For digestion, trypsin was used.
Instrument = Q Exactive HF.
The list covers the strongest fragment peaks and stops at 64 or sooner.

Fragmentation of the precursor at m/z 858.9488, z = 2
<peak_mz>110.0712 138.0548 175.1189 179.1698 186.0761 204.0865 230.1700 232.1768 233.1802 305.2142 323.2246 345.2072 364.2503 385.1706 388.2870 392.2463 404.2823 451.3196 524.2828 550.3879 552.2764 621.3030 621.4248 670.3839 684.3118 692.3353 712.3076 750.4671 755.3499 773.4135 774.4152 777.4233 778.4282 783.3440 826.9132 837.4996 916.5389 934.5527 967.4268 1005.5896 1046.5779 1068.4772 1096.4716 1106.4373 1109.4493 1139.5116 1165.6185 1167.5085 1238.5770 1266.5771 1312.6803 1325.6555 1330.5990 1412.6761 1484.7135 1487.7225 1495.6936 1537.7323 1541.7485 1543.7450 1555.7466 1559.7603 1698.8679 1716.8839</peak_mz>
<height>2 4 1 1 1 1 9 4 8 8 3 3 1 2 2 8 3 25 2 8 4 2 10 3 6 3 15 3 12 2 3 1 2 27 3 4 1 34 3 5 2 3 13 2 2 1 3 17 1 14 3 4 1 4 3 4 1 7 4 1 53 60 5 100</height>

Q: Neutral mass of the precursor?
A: The calculation (m/z − 1.00728) × 2 returns 1715.883 Da.

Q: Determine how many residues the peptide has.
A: Length: 10 residues.

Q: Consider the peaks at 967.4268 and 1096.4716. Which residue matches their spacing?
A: That is a gap of 129.0448, so it matches glutamate (E) (residue mass 129.0426).

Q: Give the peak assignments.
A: {"y1": 451.3196, "y2": 550.3879, "y3": 621.4248, "y4": 750.4671, "y5": 837.4996, "y6": 934.5527, "y7": 1005.5896, "y8": 1165.6185, "y9": 1325.6555, "b1": 392.2463, "b2": 552.2764, "b3": 712.3076, "b4": 783.3440, "b6": 967.4268, "b7": 1096.4716, "b8": 1167.5085, "b9": 1266.5771, "y6-H2O": 916.5389, "a1": 364.2503, "a2": 524.2828, "a3": 684.3118, "a4": 755.3499, "a7": 1068.4772, "a8": 1139.5116, "a9": 1238.5770, "precursor": 1716.8839, "internal APSE": 385.1706, "cleaved tag": 305.2142}

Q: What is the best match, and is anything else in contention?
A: [+304.2071]-SC[+57.0215]C[+57.0215]APSEAVK[+304.2071], high, 99%

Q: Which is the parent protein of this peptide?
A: Nischarin (Nisch, Q4G017), residues 891 to 900.